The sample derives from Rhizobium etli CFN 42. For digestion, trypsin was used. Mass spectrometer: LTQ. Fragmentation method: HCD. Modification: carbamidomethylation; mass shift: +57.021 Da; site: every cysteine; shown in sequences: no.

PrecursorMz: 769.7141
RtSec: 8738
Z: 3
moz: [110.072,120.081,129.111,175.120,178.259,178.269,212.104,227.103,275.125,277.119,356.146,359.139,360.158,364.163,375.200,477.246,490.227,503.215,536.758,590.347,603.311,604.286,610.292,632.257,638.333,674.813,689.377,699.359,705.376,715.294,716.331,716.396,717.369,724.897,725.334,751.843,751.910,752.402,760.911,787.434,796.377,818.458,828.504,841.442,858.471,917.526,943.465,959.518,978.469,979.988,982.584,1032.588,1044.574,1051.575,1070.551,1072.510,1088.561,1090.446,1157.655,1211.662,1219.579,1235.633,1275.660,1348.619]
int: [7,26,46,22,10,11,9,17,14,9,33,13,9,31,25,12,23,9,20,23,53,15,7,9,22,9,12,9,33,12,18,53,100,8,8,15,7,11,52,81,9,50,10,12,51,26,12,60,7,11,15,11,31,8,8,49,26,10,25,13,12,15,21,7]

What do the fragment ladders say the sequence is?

The precursor ion (m/z 769.7141, charge 3+) has a neutral mass of 2306.120 Da.

y fragments, read from the C-terminus, starting with one water and one proton (19.018):
y1 175.120: +156.102 = R
y3 375.200: +200.080 = maybe A + E; order not shown
y4 490.227: +115.027 = D
y5 603.311: +113.084 = L/I
y6 716.396: +113.085 = L/I
y7 787.434: +71.038 = A
y8 858.471: +71.037 = A
y9 959.518: +101.047 = T
y10 1088.561: +129.043 = E
y11 1235.633: +147.072 = F
Intact peptide (MH+) less the final y ion: 1071.49 = a gap, left open

b series, read from the N-terminus, beginning at a proton (1.007):
b2 275.125: +274.118 = maybe H + H
b? 604.286: +329.161 = a gap, left open
b? 717.369: +113.083 = L/I
b? 943.465: +226.096 = maybe E + P; order not shown
b? 1072.510: +129.045 = E
b? 1219.579: +147.069 = F
b? 1348.619: +129.040 = E

Reading, N- to C-terminus: <274.118><329.161>L<226.096>EFETAALLD<200.080>R (unresolved stretches are given as masses). I and L are not distinguished.

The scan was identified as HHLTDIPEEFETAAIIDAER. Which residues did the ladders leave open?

HH accounts for the 274.118 gap (calc. 274.118).
LTD accounts for the 329.161 gap (calc. 329.159).
PE accounts for the 226.096 gap (calc. 226.095).
AE accounts for the 200.080 gap (calc. 200.080).
The peptide's calculated mass is 2306.118 Da.

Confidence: 0.99
Labelled peaks:
y(1)+: 175.12
y(3)+: 375.20
y(4)+: 490.23
y(5)+: 603.31
y(6)+: 716.40
y(7)+: 787.43
y(8)+: 858.47
y(9)+: 959.52
y(10)+: 1088.56
y(11)+: 1235.63
b(2)+: 275.13
b(5)+: 604.29
b(6)+: 717.37
b(8)+: 943.47
b(9)+: 1072.51
b(9)++: 536.76
b(10)+: 1219.58
b(10)++: 610.29
b(11)+: 1348.62
b(11)++: 674.81
b(12)++: 725.33
b(14)++: 796.38
y(8)-NH3+: 841.44
y(10)-H2O+: 1070.55
b(6)-H2O+: 699.36
b(12)-H2O++: 716.33
a(6)+: 689.38
PE internal: 227.10
EF internal: 277.12
PEE internal: 356.15
PEEF internal: 503.22
PEEFE internal: 632.26
Imm-H: 110.07
Imm-F: 120.08